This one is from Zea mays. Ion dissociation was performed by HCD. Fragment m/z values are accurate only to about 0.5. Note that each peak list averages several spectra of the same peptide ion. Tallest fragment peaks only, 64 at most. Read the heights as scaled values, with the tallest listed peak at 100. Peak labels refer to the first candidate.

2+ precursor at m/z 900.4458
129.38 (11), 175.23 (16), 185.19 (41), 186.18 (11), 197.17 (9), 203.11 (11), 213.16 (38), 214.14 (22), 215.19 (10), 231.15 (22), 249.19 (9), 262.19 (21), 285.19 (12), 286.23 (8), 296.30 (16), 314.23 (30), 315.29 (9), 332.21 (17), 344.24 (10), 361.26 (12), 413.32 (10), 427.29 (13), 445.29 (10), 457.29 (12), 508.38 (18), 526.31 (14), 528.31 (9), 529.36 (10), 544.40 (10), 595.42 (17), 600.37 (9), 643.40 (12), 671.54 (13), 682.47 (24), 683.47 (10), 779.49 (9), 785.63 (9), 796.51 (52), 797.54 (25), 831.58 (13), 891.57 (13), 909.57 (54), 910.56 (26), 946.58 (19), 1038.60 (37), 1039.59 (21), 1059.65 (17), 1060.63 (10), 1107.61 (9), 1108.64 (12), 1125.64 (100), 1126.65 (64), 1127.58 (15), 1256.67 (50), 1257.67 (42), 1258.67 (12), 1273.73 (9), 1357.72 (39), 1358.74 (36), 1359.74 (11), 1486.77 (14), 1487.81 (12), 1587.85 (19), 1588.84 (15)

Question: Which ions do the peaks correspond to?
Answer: 175.23 = y1 | 185.19 = a2 | 213.16 = b2 | 262.19 = y2 | 296.30 = b3-H2O | 314.23 = b3 | 344.24 = y3-NH3 | 361.26 = y3 | 508.38 = y4 | 526.31 = b5-H2O | 544.40 = b5 | 595.42 = y5 | 682.47 = y6 | 683.47 = y6 isotope | 779.49 = y7-NH3 | 785.63 = y14-H2O++ | 796.51 = y7 | 797.54 = y7 isotope | 909.57 = y8 | 910.56 = y8 isotope | 1038.60 = y9 | 1039.59 = y9 isotope | 1107.61 = y10-H2O | 1108.64 = y10-NH3 | 1125.64 = y10 | 1126.65 = y10 isotope | 1256.67 = y11 | 1257.67 = y11 isotope | 1357.72 = y12 | 1358.74 = y12 isotope | 1486.77 = y13 | 1487.81 = y13 isotope | 1587.85 = y14 | 1588.84 = y14 isotope

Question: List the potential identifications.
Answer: VLTETMSELNSSFVSR (99%)

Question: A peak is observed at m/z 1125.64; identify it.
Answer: At m/z 1125.64: y10, corresponding to the last 10 residues (SELNSSFVSR), charge 1+.

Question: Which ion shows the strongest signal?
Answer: At m/z 1125.64: y10, corresponding to the last 10 residues (SELNSSFVSR), charge 1+.

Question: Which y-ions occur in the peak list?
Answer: y1, y2, y3, y4, y5, y6, y7, y8, y9, y10, y11, y12, y13 and y14.

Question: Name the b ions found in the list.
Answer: b2, b3 and b5.